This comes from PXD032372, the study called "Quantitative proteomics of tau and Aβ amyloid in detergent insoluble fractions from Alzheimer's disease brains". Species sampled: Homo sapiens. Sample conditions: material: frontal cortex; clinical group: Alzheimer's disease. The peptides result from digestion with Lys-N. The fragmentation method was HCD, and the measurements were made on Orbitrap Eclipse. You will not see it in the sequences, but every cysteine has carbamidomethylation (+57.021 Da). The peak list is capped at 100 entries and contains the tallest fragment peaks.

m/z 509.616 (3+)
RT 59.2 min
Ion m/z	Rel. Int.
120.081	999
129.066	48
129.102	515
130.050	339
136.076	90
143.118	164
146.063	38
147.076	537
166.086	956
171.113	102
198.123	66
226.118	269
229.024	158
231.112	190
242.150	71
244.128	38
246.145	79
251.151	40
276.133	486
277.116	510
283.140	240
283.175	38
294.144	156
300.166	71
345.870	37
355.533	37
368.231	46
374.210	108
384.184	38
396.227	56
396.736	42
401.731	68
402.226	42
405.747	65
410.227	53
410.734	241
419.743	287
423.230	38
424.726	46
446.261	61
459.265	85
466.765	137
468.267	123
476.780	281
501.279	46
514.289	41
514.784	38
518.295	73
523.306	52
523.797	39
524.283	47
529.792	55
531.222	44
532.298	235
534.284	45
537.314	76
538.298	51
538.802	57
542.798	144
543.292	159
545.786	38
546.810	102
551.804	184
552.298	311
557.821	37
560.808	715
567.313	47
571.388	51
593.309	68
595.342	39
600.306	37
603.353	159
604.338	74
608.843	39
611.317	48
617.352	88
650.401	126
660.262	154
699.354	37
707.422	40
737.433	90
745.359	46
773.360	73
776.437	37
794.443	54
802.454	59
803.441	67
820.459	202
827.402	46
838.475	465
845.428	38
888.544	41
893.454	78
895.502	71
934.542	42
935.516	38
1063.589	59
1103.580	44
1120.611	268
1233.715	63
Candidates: {"KVATHLSTPQGLQF": 0.99}
Mods: none
Formula: C69H111N19O20
Share of listed intensity explained: 57%
Bonds covered: 9 of 13
Neutral mass: 1525.826 Da
Order taken from the database: K1-H5
Fragment ions: immonium F = 120.081, VA-CO internal = 143.118, y1 = 166.086, VA internal = 171.113, PQ-CO internal = 198.123, PQ internal = 226.118, LQ internal = 242.150, HL internal = 251.151, y2-H2O = 276.133, y2-NH3 = 277.116, PQG internal = 283.140, y2 = 294.144, PQGL internal = 396.227, b8-H2O++ = 410.734, b8++ = 419.743, b9-H2O++ = 459.265, b9++ = 468.267, PQGLQ internal = 524.283, b10++ = 532.298, b5 = 537.314, b11-H2O++ = 551.804, b11-NH3++ = 552.298, b11++ = 560.808, b12-NH3++ = 608.843, b12++ = 617.352, b6 = 650.401, b7 = 737.433, b8-H2O = 820.459, b8 = 838.475, b10 = 1063.589, b11-NH3 = 1103.580, b11 = 1120.611